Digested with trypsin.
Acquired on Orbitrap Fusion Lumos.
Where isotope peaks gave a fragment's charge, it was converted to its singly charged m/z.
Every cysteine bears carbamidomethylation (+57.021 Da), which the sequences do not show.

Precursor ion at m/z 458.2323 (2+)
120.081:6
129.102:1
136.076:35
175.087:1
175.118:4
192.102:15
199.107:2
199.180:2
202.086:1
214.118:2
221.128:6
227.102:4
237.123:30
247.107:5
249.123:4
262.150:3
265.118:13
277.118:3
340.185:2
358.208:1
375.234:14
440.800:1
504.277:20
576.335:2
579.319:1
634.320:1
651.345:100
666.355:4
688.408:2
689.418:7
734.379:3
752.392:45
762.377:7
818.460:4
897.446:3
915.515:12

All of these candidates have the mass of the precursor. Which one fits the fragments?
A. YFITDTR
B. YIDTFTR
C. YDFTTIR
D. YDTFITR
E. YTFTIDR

YTFTIDR, option E. b and y ions that find a matching peak: 2 for A, 2 for B, 2 for C, 2 for D and 5 for E.

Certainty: secure
Ions assigned: 175.118 y1; 504.277 y4; 651.345 y5; 752.392 y6; 265.118 b2; 634.320 y5-NH3; 734.379 y6-H2O; 247.107 b2-H2O; 237.123 a2; 221.128 int. TF-CO; 249.123 int. TF; 120.081 imm(F); 136.076 imm(Y)